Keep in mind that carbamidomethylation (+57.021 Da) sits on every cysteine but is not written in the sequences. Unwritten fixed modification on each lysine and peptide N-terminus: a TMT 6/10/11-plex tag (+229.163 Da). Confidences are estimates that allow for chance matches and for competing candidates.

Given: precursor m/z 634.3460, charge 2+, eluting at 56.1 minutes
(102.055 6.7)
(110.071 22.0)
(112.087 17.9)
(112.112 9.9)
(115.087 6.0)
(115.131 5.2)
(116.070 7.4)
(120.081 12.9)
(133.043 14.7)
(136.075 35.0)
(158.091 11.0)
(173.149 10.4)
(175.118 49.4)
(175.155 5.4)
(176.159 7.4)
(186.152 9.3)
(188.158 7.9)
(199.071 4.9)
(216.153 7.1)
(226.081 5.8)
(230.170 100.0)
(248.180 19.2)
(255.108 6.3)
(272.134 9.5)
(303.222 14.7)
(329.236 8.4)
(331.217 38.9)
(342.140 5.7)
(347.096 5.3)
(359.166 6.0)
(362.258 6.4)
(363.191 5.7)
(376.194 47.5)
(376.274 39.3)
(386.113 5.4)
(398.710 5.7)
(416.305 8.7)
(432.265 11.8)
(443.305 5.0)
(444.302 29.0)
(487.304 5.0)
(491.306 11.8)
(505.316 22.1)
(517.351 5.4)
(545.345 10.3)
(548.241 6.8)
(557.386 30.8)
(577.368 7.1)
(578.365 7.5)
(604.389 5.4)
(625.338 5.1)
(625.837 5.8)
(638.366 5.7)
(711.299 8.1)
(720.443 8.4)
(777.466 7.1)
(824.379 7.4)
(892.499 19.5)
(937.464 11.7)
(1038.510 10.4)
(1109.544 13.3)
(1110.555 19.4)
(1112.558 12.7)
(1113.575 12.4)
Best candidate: TIIYGDSNR
Confidence in the match: moderate
Other candidates: TIIYGSDNR (very low)
Two adjacent residues could be the other way round.
Precursor neutral mass: 1266.677 Da
Explained peaks, taking the likeliest candidate:
cleaved tag 230.170
y1 175.118
y3 376.194
b1 331.217
imm. Y 136.075
b3 557.386
b2 444.302
b6 892.499
imm. R-NH3 112.087
a1 303.222
y8 937.464
y1-NH3 158.091
y2-NH3 272.134
a2 416.305
b4 720.443
y6 711.299
y7 824.379
b5 777.466
y5 548.241
y3-NH3 359.166
precursor-NH3++ 625.837
precursor-H2O++ 625.338

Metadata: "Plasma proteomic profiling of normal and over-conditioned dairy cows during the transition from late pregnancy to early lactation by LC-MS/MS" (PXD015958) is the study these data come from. The sample was prepared from Bos taurus. The study asks how the plasma proteome of dairy cows changes during the transition from late pregnancy to early lactation, and whether it differs between over-conditioned (high body condition score) and normal cows. Plasma from 5 cows per group at days -49, +7 and +21 relative to calving was measured by TMT 10plex quantitative proteomics, with a pooled internal standard in each plex. Conditions of this sample: strain: Holstein; material: blood plasma. Protease used: trypsin. MS used: Q Exactive Plus.